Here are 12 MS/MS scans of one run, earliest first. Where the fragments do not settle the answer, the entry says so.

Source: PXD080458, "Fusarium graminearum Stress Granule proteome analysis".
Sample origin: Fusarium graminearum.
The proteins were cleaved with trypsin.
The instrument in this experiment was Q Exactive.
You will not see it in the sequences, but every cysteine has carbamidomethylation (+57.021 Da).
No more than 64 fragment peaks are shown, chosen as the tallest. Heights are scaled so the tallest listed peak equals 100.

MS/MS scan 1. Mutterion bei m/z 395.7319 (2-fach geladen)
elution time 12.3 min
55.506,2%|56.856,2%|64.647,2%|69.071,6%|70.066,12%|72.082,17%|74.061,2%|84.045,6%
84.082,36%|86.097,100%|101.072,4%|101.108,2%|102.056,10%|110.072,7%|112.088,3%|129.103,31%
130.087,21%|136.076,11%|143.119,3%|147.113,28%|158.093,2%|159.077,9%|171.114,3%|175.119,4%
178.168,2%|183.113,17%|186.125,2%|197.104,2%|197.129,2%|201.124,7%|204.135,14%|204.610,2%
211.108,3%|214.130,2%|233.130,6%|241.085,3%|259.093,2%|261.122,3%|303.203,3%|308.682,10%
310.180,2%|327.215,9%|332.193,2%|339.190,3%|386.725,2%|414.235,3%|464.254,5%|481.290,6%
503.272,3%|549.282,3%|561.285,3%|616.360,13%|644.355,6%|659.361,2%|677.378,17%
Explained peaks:
147.113  y1
310.180  y2
464.254  y4
677.378  y6
339.190  y6++
171.114  b2
327.215  b3
481.290  b5
644.355  b6
129.103  y1-H2O
130.087  y1-NH3
143.119  a2
616.360  a6
386.725  prec-H2O++
214.130  internal GR
70.066  P immonium
84.082  K-NH3 immonium
86.097  L/I immonium
101.108  K immonium
112.088  R-NH3 immonium
136.076  Y immonium
Best hit: IGRPGYK
Posterior probability: 99%
Other candidates: none found
Molecular formula: C36H59N11O9 | Explained intensity: 65%

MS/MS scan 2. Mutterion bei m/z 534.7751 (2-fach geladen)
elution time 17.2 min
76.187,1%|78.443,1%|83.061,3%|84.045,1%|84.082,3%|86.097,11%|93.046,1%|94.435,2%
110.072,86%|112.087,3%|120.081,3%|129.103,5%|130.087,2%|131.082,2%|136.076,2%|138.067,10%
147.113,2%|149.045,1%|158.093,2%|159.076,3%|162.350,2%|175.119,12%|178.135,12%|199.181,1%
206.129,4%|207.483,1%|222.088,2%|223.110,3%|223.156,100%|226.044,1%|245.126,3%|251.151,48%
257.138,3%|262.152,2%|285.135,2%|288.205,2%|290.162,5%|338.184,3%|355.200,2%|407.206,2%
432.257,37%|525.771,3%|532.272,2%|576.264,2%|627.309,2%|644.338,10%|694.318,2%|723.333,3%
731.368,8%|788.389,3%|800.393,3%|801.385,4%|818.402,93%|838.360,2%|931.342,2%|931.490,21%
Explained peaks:
175.119  y1
262.152  y2
432.257  y4
644.338  y6
731.368  y7
818.402  y8
931.490  y9
251.151  b2
338.184  b3
694.318  b7
158.093  y1-NH3
245.126  y2-NH3
627.309  y6-NH3
800.393  y8-H2O
407.206  b4-H2O
223.156  a2
525.771  prec-H2O++
86.097  L/I immonium
110.072  H immonium
112.087  R-NH3 immonium
Best hit: HISSPDGISR
Posterior probability: 99%
Other candidates: none found
Molecular formula: C44H73N15O16 | Explained intensity: 82%

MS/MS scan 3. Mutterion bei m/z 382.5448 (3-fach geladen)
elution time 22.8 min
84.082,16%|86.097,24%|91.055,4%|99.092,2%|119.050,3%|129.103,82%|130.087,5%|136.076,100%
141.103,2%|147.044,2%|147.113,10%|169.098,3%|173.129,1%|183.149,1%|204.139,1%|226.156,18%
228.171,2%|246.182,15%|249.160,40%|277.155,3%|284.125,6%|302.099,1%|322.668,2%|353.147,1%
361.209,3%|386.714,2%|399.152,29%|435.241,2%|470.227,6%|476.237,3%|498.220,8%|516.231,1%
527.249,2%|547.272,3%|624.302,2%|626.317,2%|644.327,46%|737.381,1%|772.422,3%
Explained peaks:
147.113  y1
246.182  y2
361.209  y3
476.237  y4
547.272  y5
644.327  y6
322.668  y6++
772.422  y7
386.714  y7++
435.241  y8++
277.155  b2
129.103  y1-H2O
130.087  y1-NH3
228.171  y2-H2O
626.317  y6-H2O
249.160  a2
141.103  internal PA-CO
169.098  internal PA
226.156  internal PK
284.125  internal PAD
302.099  internal ADD
399.152  internal PADD
498.220  internal PADDV
624.302  internal PKPADD
84.082  K-NH3 immonium
86.097  L/I immonium
136.076  Y immonium
Best hit: YLPKPADDVK
Posterior probability: 99%
Other candidates: none found
Molecular formula: C53H84N12O16 | Explained intensity: 94%

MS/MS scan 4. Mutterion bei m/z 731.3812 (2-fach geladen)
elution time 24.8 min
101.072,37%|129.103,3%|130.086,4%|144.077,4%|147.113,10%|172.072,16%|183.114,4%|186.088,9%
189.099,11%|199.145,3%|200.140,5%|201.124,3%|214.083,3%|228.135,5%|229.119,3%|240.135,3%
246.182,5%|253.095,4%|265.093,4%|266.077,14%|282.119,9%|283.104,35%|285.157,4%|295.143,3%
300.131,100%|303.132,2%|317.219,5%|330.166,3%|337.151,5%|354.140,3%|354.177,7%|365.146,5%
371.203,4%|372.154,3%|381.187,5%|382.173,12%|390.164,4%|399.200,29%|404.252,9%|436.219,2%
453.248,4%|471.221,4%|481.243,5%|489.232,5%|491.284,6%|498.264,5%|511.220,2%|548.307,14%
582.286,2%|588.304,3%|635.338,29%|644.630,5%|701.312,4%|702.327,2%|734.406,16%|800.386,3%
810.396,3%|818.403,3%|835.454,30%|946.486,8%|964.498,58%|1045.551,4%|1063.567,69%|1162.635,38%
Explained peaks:
147.113  y1
246.182  y2
317.219  y3
404.252  y4
491.284  y5
548.307  y6
635.338  y7
734.406  y8
835.454  y9
964.498  y10
1063.567  y11
1162.635  y12
172.072  b2
300.131  b3
399.200  b4
498.264  b5
129.103  y1-H2O
130.086  y1-NH3
946.486  y10-H2O
1045.551  y11-H2O
282.119  b3-H2O
283.104  b3-NH3
381.187  b4-H2O
382.173  b4-NH3
481.243  b5-NH3
810.396  b8-NH3
144.077  a2
371.203  a4
183.114  internal TV-H2O
186.088  internal GQ
199.145  internal VV
200.140  internal QV-CO
201.124  internal TV
228.135  internal QV
229.119  internal VE
285.157  internal GQV
303.132  internal GSSA
330.166  internal VET
101.072  Q immonium
Best hit: NGQVVETVSGSSAVK
Posterior probability: 99%
Other candidates: none found
Molecular formula: C60H104N18O24 | Explained intensity: 85%

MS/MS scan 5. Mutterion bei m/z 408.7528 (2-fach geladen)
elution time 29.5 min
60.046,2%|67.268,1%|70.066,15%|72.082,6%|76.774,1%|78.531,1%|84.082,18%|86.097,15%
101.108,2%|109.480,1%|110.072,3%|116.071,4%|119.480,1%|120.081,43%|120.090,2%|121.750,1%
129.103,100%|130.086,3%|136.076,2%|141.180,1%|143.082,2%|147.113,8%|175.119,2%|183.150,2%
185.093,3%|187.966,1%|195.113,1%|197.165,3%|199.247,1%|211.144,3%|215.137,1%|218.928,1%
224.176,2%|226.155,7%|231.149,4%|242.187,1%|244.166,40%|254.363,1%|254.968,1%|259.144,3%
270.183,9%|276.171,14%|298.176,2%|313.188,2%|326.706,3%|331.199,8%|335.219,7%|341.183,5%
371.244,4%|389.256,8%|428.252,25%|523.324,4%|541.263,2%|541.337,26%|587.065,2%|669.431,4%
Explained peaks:
147.113  y1
244.166  y2
331.199  y3
428.252  y4
541.337  y5
669.431  y6
335.219  y6++
276.171  b2
389.256  b3
129.103  y1-H2O
130.086  y1-NH3
226.155  y2-H2O
313.188  y3-H2O
523.324  y5-H2O
326.706  y6-NH3++
259.144  b2-NH3
371.244  b3-H2O
183.150  internal LP-CO
185.093  internal PS
211.144  internal LP
242.187  internal KL
298.176  internal LPS
60.046  S immonium
70.066  P immonium
84.082  K-NH3 immonium
86.097  L/I immonium
101.108  K immonium
120.081  F immonium
Best hit: FKLPSPK
Posterior probability: 99%
Other candidates: none found
Molecular formula: C40H65N9O9 | Explained intensity: 85%

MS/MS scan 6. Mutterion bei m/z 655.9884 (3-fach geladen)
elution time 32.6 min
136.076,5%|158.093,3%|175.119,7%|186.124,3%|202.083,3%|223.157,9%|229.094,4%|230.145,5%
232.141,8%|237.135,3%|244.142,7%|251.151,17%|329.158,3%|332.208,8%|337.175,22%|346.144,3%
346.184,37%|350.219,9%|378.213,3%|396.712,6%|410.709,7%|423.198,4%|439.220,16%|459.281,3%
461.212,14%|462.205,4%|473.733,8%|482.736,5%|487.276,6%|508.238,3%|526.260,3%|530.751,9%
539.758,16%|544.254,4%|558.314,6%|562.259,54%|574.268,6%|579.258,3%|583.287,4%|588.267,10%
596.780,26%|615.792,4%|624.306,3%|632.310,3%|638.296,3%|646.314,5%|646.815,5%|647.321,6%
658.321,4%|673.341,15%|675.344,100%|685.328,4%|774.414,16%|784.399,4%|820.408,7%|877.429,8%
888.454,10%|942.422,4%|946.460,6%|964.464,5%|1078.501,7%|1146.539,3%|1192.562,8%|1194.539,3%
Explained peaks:
175.119  y1
232.141  y2
346.184  y3
461.212  y4
562.259  y5
675.344  y6
774.414  y7
888.454  y8
251.151  b2
350.219  b3
487.276  b4
244.142  b4++
558.314  b5
673.341  b6
337.175  b6++
820.408  b7
410.709  b7++
877.429  b8
439.220  b8++
964.464  b9
482.736  b9++
1078.501  b10
539.758  b10++
596.780  b11++
646.314  b12++
158.093  y1-NH3
329.158  y3-NH3
544.254  y5-H2O
658.321  y6-NH3
332.208  b3-H2O
946.460  b9-H2O
473.733  b9-H2O++
530.751  b10-H2O++
588.267  b11-NH3++
223.157  a2
459.281  a4
202.083  internal SN
229.094  internal NN
237.135  internal VH
423.198  internal VHAD
646.815  b12++ M+1
647.321  b12++ M+2
Best hit: HLVHADFGSNNVLTDNGR
Posterior probability: 99%
Other candidates: none found
Molecular formula: C83H128N28O28 | Explained intensity: 86%

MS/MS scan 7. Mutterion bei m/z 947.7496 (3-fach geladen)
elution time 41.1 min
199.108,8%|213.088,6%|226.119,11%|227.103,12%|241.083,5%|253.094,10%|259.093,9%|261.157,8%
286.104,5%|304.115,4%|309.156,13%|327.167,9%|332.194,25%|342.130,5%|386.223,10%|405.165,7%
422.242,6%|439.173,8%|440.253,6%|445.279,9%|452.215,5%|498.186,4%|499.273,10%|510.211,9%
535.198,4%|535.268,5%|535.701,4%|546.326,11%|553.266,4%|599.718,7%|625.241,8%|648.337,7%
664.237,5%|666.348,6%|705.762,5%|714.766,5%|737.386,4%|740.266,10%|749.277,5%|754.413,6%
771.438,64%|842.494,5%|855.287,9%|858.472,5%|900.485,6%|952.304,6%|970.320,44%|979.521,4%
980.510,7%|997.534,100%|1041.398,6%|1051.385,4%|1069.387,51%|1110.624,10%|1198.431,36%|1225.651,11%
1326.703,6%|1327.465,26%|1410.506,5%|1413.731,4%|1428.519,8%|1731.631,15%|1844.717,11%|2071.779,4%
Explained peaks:
261.157  y2
332.194  y3
445.279  y4
546.326  y5
771.438  y7
386.223  y7++
900.485  y8
997.534  y9
499.273  y9++
1110.624  y10
1225.651  y11
1326.703  y12
1413.731  y13
253.094  b2
439.173  b3
510.211  b4
625.241  b5
740.266  b6
855.287  b7
970.320  b8
1069.387  b9
535.198  b9++
1198.431  b10
599.718  b10++
1327.465  b11
664.237  b11++
1428.519  b12
714.766  b12++
1731.631  b15
1844.717  b16
754.413  y7-NH3
979.521  y9-H2O
980.510  y9-NH3
304.115  b5-H2O++
952.304  b8-H2O
1051.385  b9-H2O
1410.506  b12-H2O
705.762  b12-H2O++
749.277  b13-H2O++
1041.398  a9
199.108  internal PE-CO
226.119  internal PQ
227.103  internal PE
241.083  internal EE-H2O
259.093  internal EE
309.156  internal PQT-H2O
327.167  internal PQT
405.165  internal TSTD
440.253  internal PQTI
452.215  internal PEPQ
553.266  internal PEPQT
666.348  internal PEPQTI
535.701  b9++ M+1
Best hit: HDWADDDDVEETSTDLPEPQTIANK
Posterior probability: 99%
Other candidates: none found
Molecular formula: C119H177N31O50 | Explained intensity: 92%

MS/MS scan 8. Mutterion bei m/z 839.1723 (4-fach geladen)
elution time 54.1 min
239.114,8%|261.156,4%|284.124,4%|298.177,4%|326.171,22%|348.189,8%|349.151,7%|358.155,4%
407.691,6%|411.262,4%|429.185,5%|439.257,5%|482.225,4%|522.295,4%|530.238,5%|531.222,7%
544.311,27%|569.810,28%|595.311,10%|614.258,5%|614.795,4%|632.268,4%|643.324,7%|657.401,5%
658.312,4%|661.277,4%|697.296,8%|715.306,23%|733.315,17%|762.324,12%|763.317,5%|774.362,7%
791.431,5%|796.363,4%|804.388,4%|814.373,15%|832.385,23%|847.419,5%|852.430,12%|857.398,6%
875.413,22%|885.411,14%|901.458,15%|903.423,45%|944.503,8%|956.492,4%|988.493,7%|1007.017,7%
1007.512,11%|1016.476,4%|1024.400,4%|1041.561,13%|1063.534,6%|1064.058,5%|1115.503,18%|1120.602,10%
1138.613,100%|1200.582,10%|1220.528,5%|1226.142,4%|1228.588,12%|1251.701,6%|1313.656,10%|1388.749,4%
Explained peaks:
261.156  y2
348.189  y3
544.311  y5
657.401  y6
944.503  y9
1041.561  y10
1138.613  y11
569.810  y11++
1251.701  y12
1388.749  y13
956.492  y17++
1007.017  y18++
1226.142  y22++
239.114  b2
531.222  b4
632.268  b5
733.315  b6
832.385  b7
903.423  b8
1115.503  b10
1228.588  b11
614.795  b11++
1120.602  y11-H2O
614.258  b5-H2O
715.306  b6-H2O
358.155  b6-H2O++
814.373  b7-H2O
407.691  b7-H2O++
885.411  b8-H2O
804.388  a7
284.124  internal APD
326.171  internal PDL
439.257  internal PDLI
482.225  internal PPGTE
530.238  internal TYQH
595.311  internal PPGTEL
1007.512  y18++ M+1
Best hit: HTYETTVAPDLITMTYQHIPPGTELPVSNK
Posterior probability: 99%
Other candidates: none found
Molecular formula: C150H233N37O48S | Explained intensity: 72%

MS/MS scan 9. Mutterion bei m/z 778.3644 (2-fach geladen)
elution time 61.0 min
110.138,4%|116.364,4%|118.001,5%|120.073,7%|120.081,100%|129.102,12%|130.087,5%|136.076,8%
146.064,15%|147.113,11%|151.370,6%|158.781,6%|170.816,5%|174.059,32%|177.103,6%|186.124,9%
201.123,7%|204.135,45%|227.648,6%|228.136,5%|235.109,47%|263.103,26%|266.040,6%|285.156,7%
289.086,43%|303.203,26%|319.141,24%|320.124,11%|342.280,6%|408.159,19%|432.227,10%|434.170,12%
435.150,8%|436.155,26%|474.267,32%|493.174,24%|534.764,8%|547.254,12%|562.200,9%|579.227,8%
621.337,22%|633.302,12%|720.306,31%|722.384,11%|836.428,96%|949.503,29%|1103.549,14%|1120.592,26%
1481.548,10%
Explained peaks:
147.113  y1
204.135  y2
303.203  y3
474.267  y5
621.337  y6
722.384  y7
836.428  y9
949.503  y10
174.059  b1
289.086  b2
436.155  b3
493.174  b4
720.306  b6
129.102  y1-H2O
130.087  y1-NH3
186.124  y2-H2O
1103.549  y12-NH3
146.064  a1
408.159  a3
228.136  internal NL
235.109  internal DF-CO
263.103  internal DF
285.156  internal GNL
319.141  internal FGN
320.124  internal DFG
432.227  internal FGNL
434.170  internal DFGN
120.081  F immonium
Best hit: (ac)-MDFGNLGGTFGNVGK
Posterior probability: 99%
Other candidates: none found
Molecular formula: C68H102N18O22S | Explained intensity: 81%

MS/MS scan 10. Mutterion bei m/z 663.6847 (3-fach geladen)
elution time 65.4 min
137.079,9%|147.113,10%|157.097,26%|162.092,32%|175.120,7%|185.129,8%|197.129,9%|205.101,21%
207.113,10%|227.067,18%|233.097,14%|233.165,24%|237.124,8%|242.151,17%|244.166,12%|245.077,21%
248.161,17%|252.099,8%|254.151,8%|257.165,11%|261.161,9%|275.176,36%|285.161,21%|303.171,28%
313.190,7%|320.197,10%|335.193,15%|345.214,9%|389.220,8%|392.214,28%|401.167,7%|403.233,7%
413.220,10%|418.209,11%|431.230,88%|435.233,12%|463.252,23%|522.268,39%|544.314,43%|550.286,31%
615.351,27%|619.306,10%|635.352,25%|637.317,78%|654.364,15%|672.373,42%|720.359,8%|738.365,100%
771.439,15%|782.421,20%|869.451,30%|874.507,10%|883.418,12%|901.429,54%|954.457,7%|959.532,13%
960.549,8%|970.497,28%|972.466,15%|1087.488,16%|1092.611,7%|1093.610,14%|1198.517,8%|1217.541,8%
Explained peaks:
175.120  y1
435.233  y3
522.268  y4
635.352  y5
782.421  y6
869.451  y7
970.497  y8
261.161  b2
418.209  y3-NH3
233.165  a2
Best hit: LFADSSTIAITSFISPYR
Posterior probability: 90%
Other candidates: none found
Molecular formula: C92H141N21O28 | Explained intensity: 16%

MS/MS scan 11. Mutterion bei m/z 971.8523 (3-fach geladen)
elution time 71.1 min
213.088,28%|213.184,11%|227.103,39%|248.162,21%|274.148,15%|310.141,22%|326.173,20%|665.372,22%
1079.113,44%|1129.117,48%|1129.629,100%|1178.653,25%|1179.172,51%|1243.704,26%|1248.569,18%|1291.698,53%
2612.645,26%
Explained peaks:
248.162  y2
1129.117  y20++
1178.653  y21++
1291.698  y23++
213.088  b2-H2O
1129.629  y20++ M+1
Best hit: ETTPEVTTVERPLPLTLEELFNGVTK
Posterior probability: 60%
Other candidates: none found

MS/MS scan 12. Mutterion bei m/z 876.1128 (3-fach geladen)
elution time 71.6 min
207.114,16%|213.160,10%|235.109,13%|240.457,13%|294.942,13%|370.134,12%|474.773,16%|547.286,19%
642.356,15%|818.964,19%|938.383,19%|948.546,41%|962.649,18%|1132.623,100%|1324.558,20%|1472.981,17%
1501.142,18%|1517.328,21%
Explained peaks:
948.546  y8
474.773  y8++
1132.623  y10
235.109  b2
547.286  b5
642.356  b6-H2O
207.114  a2
Best hit: SFIQALTTTESEWPSPVDLYTLK
Posterior probability: 60%
Other candidates: none found